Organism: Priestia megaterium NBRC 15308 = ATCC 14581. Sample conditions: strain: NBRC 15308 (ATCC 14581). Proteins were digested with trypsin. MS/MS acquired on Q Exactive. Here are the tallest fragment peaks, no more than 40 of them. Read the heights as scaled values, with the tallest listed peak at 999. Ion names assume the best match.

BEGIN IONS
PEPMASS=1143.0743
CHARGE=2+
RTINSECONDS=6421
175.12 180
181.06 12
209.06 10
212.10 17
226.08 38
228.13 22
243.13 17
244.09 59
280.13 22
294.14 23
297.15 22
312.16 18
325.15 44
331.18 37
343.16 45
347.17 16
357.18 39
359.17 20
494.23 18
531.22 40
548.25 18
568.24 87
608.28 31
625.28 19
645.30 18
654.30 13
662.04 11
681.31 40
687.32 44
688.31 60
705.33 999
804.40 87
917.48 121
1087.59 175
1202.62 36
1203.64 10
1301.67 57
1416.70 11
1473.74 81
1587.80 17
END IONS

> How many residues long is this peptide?
The peptide has 22 residues.

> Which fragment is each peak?
175.12 is y1+; 212.10 is internal-PGG; 226.08 is b2-H2O+; 228.13 is internal-VQ; 244.09 is b2+; 325.15 is b3-H2O+; 343.16 is b3+; 347.17 is y3+; 357.18 is internal-QDL; 359.17 is internal-PGGF; 494.23 is y4+; 531.22 is internal-PGGFGD; 568.24 is b5-H2O+; 608.28 is y6+; 681.31 is b6-H2O+; 687.32 is y7-H2O+; 688.31 is y7-NH3+; 705.33 is y7+; 804.40 is y8+; 917.48 is y9+; 1087.59 is y11+; 1202.62 is y12+; 1301.67 is y13+; 1416.70 is y14+; 1473.74 is y15+

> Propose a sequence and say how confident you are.
* ENVQDLLGDVDGILVPGGFGDR	almost certain, 99%

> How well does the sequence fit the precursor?
By calculation the m/z is 1143.0740, which means an error of +0.2 ppm.

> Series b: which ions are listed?
b2 and b3.

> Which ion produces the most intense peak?
m/z 705.33 is y7+: the last 7 residues (PGGFGDR), charge 1+.

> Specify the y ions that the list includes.
y1, y3, y4, y6, y7, y8, y9, y11, y12, y13, y14 and y15.